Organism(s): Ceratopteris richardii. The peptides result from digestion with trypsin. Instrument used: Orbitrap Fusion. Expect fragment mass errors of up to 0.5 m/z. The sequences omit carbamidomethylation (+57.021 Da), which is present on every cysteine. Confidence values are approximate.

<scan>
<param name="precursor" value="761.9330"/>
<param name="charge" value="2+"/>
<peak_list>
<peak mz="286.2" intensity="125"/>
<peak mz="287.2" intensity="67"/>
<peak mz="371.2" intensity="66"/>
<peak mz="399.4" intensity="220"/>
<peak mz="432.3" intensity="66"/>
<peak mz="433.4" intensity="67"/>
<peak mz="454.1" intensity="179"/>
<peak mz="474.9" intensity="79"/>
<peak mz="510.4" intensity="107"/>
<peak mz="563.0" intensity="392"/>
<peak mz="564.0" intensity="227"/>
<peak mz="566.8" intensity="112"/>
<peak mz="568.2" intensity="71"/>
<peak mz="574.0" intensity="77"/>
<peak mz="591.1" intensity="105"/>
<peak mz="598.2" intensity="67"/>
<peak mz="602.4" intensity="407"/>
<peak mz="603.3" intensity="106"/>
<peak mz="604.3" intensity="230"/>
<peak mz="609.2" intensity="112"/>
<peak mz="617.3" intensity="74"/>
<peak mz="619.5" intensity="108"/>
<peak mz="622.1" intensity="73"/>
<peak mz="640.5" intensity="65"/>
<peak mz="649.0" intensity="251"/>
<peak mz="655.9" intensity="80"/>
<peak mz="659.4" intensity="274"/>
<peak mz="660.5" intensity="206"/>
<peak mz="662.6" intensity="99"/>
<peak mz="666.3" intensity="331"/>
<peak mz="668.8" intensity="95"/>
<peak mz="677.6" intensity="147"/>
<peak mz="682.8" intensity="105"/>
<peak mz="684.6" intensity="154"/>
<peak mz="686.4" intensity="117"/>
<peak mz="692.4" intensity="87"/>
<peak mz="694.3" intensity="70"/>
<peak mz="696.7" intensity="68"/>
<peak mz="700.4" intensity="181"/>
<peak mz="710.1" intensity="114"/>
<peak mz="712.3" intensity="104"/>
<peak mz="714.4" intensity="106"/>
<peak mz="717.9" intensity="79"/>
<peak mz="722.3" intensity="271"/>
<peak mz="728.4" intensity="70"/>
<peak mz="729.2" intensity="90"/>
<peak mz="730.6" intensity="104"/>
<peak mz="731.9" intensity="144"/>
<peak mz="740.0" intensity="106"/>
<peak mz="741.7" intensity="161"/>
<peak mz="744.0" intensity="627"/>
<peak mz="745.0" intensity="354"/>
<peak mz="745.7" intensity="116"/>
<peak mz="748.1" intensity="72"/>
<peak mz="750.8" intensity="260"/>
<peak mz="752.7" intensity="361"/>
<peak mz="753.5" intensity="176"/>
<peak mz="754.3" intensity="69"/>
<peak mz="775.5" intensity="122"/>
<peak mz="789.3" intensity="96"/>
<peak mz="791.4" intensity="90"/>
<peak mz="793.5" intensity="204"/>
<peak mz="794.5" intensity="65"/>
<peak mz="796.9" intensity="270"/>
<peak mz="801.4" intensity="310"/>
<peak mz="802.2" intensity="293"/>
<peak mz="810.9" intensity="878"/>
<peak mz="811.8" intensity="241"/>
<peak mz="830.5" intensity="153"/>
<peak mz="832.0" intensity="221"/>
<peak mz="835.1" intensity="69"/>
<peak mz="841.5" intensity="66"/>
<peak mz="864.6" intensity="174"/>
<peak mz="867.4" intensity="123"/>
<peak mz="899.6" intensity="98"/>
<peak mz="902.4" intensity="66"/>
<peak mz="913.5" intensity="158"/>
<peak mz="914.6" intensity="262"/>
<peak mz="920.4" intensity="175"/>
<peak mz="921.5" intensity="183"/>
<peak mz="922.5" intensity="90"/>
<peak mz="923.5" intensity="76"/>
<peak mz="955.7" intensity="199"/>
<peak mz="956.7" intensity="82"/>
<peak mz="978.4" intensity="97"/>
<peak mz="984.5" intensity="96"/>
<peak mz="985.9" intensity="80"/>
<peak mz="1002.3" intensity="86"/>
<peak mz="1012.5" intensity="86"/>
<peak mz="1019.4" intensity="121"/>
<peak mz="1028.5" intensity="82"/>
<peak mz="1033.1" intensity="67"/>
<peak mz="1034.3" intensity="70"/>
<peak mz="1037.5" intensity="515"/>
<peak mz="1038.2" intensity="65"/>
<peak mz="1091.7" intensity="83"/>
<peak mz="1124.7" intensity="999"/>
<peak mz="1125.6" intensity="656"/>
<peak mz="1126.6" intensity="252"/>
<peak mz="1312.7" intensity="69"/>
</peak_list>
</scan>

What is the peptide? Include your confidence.
- GIDIPIIAAGGIADAR	almost certain

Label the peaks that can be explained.
286.2: b3, 371.2: a4, 399.4: b4, 432.3: y4, 563.0: y12++, 602.4: y6, 603.3: y6 13C, 609.2: b6, 619.5: y13++, 659.4: y7, 722.3: b7, 730.6: y8, 752.7: precursor-H2O++, 775.5: b8-H2O, 793.5: b8, 794.5: b8 13C, 801.4: y9, 864.6: b9, 914.6: y10, 921.5: b10, 922.5: b10 13C, 978.4: b11, 1091.7: b12, 1124.7: y12, 1125.6: y12 13C

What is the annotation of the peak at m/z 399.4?
The identity of the m/z 399.4 peak is b4: the first 4 residues (GIDI), charge 1+.

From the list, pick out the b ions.
b3, b4, b6, b7, b8, b9, b10, b11 and b12.